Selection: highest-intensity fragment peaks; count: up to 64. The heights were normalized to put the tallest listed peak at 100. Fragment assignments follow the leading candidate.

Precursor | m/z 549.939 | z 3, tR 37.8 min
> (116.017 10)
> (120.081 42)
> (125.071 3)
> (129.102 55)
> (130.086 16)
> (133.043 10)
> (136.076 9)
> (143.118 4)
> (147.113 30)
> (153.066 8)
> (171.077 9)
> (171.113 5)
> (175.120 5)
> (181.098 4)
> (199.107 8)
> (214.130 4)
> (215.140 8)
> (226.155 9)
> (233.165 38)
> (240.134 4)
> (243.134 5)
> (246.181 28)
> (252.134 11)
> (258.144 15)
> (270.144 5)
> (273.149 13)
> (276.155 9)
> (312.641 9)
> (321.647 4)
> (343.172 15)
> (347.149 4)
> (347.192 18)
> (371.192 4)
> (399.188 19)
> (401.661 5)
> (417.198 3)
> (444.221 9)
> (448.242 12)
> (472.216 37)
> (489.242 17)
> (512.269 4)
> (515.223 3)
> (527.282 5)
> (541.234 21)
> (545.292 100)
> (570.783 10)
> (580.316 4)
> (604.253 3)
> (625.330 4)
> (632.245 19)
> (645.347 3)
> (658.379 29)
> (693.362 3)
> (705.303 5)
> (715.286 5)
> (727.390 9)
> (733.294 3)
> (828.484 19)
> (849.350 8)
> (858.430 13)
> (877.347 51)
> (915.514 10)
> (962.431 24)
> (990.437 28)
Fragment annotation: 129.102 y1-H2O, 130.086 y1-NH3, 133.043 immonium C(cam), 143.118 internal-GL-CO, 147.113 y1, 171.113 internal-GL, 181.098 internal-PT-H2O, 199.107 internal-PT, 214.130 b2, 252.134 internal-PTA-H2O, 258.144 y2-H2O, 270.144 internal-PTA, 273.149 y5²⁺, 276.155 y2, 343.172 b3, 347.192 y3, 399.188 internal-PTAE, 401.661 b7-H2O²⁺, 444.221 a4, 448.242 y4, 472.216 b4, 527.282 y5-H2O, 545.292 y5, 604.253 a5, 632.245 b5, 658.379 y6, 705.303 a6, 715.286 b6-H2O, 733.294 b6, 828.484 y8, 849.350 a8, 877.347 b8, 915.514 y9, 962.431 a9, 990.437 b9
Top candidate: RGEEC[Carbamidomethyl]TSGLLPTAEK
Certainty: near certain
Could also be: -
Mods: carbamidomethylation on C5; Chemical formula: C67H114N20O26S; Monoisotopic mass: 1646.7934 Da; Bonds covered: 13 of 14; Protein: Uncharacterized protein (DPMN_144867, A0A9D4F405); Protein positions: 200-214; Organism: Dreissena polymorpha; Measured neutral mass: 1646.795 Da

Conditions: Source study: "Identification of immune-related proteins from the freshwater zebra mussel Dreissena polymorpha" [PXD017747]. The sample material stems from Dreissena polymorpha. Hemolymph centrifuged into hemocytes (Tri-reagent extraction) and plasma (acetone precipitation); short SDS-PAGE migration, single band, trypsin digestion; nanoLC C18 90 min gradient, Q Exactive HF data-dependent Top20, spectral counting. Proteolytic enzyme: trypsin. MS used: Q Exactive HF.